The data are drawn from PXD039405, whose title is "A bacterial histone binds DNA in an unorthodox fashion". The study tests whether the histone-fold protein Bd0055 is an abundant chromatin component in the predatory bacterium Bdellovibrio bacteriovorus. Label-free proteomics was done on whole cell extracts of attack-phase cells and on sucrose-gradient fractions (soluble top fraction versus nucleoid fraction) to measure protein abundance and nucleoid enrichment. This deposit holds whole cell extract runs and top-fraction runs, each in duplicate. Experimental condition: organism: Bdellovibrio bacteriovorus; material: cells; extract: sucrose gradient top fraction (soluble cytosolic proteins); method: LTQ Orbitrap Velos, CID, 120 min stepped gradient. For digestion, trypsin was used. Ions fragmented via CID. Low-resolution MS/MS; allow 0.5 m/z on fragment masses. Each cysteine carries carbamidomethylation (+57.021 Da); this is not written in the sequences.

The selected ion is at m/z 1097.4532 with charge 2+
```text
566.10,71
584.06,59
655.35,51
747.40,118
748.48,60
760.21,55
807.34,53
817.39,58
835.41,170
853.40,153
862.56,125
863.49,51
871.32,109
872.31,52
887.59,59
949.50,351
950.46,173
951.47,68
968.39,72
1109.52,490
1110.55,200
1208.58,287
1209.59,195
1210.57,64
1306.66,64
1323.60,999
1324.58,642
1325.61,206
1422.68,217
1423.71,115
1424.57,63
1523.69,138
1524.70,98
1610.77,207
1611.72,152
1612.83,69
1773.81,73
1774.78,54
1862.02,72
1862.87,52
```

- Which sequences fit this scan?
  GM[+15.9949]TDYSTVDVCSDNSNVWK - high, 99%

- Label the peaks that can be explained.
  747.40: y_6, 862.56: y_7, 949.50: y_8, 1109.52: y_9, 1208.58: y_10, 1323.60: y_11, 1422.68: y_12, 1523.69: y_13, 1610.77: y_14, 1773.81: y_15, 887.59: y_15²⁺, 871.32: b_8, 1306.66: y_11-NH3, 566.10: b_5-H2O, 853.40: b_8-H2O, 968.39: b_9-H2O, 748.48: y_6 isotope, 863.49: y_7 isotope, 872.31: b_8 isotope, 950.46: y_8 isotope, 1110.55: y_9 isotope, 1209.59: y_10 isotope, 1324.58: y_11 isotope, 1423.71: y_12 isotope, 1524.70: y_13 isotope, 1611.72: y_14 isotope, 1774.78: y_15 isotope

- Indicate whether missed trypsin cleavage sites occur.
  No missed cleavages.

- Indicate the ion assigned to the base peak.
  The ion observed at m/z 1323.60 is y_11. It represents the last 11 residues (DVCSDNSNVWK), charge 1+.

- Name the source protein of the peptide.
  PilZ domain-containing protein (Bd1996, Q6MLL2, Bdellovibrio bacteriovorus), residues 93 to 111.